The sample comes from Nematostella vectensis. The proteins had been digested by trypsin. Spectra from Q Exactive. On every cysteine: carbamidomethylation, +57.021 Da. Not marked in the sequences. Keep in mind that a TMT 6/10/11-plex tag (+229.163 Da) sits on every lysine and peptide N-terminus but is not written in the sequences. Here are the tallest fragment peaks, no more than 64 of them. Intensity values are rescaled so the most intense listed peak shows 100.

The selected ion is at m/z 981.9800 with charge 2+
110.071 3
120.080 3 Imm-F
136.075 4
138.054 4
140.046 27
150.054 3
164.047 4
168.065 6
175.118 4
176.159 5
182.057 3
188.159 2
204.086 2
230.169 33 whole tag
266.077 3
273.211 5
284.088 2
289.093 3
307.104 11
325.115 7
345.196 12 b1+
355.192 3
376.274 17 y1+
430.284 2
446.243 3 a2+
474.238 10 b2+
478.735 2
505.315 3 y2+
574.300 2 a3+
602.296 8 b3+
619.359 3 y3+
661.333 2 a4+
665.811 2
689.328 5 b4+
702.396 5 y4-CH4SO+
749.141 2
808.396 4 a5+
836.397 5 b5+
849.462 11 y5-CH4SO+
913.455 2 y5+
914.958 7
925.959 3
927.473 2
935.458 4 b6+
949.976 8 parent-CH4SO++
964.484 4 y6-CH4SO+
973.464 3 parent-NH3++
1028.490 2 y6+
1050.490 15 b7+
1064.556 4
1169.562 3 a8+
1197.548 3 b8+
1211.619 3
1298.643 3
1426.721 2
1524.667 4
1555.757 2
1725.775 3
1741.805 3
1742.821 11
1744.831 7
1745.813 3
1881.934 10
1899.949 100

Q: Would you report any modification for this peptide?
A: Yes, as follows: oxidation on M9.

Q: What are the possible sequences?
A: DEQSFVDFM[+15.9949]NEK
Probability correct: 99%

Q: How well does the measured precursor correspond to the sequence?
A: Theory gives m/z 981.9796; the error is then +0.4 ppm.